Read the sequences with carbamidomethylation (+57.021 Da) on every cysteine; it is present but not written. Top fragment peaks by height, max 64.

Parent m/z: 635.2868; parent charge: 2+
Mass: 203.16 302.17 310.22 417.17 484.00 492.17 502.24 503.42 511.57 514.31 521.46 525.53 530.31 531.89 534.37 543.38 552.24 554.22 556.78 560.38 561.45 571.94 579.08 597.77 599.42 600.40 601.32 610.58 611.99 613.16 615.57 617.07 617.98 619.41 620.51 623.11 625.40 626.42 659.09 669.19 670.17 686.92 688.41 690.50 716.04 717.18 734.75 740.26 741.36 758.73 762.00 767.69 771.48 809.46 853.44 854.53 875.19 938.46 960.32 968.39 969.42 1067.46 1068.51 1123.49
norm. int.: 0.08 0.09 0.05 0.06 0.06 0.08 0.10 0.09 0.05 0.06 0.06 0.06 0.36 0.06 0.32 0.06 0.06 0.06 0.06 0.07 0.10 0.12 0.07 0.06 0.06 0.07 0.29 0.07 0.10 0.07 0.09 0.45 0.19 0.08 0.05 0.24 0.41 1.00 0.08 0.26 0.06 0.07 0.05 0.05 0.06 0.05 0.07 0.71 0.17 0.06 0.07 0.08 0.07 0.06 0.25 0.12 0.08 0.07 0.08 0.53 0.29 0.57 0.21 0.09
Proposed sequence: AMVDLADDEYK
ID confidence: 0.99
Modified residues: none
Calculated mass: 1268.5595 Da
Intensity explained: 60%
Bond coverage: 8 of 10
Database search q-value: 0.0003
Taxon: Ceratopteris richardii
Measured neutral mass: 1268.559 Da
Order not shown by the fragments: A1-M2, D8-E9
Peak identities:
310.22,y2+
554.22,y4+
669.19,y5+
740.26,y6+
853.44,y7+
968.39,y8+
1067.46,y9+
534.37,y9++
203.16,b2+
302.17,b3+
417.17,b4+
530.31,b5+
601.32,b6+
960.32,b9+
1123.49,b10+
502.24,a5+
688.41,a7+
626.42,parent-H2O++
670.17,y5+ isotope
741.36,y6+ isotope
854.53,y7+ isotope
969.42,y8+ isotope
1068.51,y9+ isotope

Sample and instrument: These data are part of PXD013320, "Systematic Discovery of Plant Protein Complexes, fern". Organism: Ceratopteris richardii. The sample: run type: fraction series; material: frond extract; extract: native extract, size exclusion chromatography. Cleaved with trypsin. Instrument: Orbitrap Fusion. Fragment m/z values are accurate only to about 0.5.